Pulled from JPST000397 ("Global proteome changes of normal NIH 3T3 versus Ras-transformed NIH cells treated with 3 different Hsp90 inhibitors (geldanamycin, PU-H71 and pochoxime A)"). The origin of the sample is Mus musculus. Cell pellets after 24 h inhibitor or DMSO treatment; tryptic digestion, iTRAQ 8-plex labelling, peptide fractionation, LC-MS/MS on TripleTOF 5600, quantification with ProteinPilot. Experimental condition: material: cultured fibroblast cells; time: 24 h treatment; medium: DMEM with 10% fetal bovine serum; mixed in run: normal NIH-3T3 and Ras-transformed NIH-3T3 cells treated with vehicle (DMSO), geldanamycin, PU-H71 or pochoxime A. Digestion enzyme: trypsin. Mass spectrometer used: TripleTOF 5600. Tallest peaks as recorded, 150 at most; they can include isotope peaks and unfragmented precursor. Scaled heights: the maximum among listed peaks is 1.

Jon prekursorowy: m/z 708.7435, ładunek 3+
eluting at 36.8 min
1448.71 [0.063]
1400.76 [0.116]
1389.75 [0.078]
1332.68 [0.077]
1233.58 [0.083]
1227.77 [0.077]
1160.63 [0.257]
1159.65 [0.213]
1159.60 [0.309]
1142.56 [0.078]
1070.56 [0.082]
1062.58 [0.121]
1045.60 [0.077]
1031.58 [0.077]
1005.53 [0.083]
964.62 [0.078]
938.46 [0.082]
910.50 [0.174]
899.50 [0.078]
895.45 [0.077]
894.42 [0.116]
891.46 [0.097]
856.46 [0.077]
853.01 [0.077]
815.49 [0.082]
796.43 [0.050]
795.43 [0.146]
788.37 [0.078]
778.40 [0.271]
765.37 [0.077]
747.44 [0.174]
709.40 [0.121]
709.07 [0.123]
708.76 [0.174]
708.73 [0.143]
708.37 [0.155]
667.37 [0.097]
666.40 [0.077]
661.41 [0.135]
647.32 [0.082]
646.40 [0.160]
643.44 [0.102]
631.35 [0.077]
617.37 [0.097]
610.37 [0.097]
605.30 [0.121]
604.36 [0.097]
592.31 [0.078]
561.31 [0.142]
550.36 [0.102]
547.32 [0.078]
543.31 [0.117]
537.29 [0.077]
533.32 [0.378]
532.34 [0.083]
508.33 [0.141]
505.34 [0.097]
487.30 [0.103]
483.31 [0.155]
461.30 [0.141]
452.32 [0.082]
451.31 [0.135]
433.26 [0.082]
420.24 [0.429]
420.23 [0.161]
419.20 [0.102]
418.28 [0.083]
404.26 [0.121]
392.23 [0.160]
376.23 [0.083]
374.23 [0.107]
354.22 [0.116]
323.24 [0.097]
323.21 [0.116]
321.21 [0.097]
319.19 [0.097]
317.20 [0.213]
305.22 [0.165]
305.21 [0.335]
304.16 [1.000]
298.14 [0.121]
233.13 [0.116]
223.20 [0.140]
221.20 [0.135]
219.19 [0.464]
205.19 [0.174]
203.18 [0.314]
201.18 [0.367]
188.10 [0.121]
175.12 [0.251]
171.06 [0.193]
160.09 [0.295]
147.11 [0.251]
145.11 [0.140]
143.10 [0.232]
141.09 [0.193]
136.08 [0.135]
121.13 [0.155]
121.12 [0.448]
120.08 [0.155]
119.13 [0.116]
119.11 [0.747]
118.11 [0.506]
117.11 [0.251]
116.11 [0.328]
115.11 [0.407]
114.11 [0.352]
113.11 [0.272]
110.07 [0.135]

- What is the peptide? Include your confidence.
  {"[+304.2054]-DLK[+304.2054]PGNIFLVDER": "almost certain"}

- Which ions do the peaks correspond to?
  113.11 = tag reporter, 114.11 = tag reporter, 115.11 = tag reporter, 116.11 = tag reporter, 117.11 = tag reporter, 118.11 = tag reporter, 119.11 = tag reporter, 121.12 = tag reporter, 175.12 = y1, 304.16 = y2, 420.24 = b1, 483.31 = b3^2+, 533.32 = b2, 617.37 = b6^2+, 631.35 = y5, 643.44 = internal-LK[+304.2054]P, 747.44 = b8^2+, 778.40 = y6, 853.01 = y12^2+, 1005.53 = y8, 1062.58 = y9, 1142.56 = y10-NH3, 1159.60 = y10